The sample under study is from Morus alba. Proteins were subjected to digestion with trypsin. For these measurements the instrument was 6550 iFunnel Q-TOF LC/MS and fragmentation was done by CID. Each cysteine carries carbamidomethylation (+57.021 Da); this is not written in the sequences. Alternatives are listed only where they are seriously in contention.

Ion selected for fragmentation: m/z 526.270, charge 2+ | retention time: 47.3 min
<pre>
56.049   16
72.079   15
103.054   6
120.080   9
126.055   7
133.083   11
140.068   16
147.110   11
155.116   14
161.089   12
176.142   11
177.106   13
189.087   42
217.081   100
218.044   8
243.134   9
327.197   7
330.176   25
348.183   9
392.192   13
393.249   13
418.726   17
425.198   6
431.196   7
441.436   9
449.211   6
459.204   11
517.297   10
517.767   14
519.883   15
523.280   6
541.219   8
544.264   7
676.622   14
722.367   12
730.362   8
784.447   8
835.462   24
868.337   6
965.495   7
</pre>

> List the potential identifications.
- SELEAEFVK	very strong, 99%

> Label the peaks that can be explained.
y1 147.110, y3 393.249, y6 722.367, y7 835.462, b2 217.081, b4 459.204, a2 189.087, internal-EL 243.134, Imm-V 72.079, Imm-F 120.080

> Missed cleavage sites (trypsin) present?
Missed sites: 0.

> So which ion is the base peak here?
The identity of the m/z 217.081 peak is b2: the first 2 residues (SE), charge 1+.

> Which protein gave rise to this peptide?
Phosphoserine aminotransferase (L484_026578, W9SMR2, Morus notabilis), residues 367 to 375.